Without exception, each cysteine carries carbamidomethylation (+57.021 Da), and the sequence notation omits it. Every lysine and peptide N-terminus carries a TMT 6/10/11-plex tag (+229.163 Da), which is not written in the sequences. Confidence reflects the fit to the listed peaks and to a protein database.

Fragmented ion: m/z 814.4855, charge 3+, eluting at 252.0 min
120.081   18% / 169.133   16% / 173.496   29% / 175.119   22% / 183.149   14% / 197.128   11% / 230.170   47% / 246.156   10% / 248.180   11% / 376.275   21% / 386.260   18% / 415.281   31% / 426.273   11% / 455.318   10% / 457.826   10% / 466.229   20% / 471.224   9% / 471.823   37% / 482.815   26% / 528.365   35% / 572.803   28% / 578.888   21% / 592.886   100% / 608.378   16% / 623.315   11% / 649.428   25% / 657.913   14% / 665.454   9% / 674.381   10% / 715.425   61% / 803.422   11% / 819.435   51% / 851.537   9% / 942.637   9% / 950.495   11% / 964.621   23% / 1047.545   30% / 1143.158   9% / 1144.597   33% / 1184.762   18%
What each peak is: y1 +R (175.119) | y6 (674.381) | y7 +E (803.422) | y8 +F (950.495) | y9 +P (1047.545) | y10 +P (1144.597) | y10++ (572.803) | b3++ +LKE (415.281) | b4 +L (942.637) | b4++ (471.823) | b5++ +I (528.365) | b6 +E (1184.762) | b6++ (592.886) | b7++ +L (649.428) | PPFE internal (471.224) | Imm-F (120.081) | cleaved tag (230.170)
Proposed peptides: {"LKELIELPPFEIVTGER": 0.99}
Molecular formula: C108[13C]8H191N23[15N]2O31; Monoisotopic mass: 2440.4347 Da; Explained intensity: 52%; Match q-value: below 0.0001; Measured neutral mass: 2440.435 Da

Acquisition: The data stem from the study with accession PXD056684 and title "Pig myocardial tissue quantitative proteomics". Species sampled: Sus scrofa domesticus. Myocardial proteins were digested with trypsin on 30K filters and labelled with TMT10plex. Peptides were separated on a 50 cm C18 nano-column with a 300 min gradient and analysed on an Orbitrap Fusion by DDA with HCD fragmentation. Recorded for this sample: strain: Large White; material: myocardial tissue. The enzyme used for digestion was trypsin. Mass spectrometer Orbitrap Fusion, fragmentation HCD.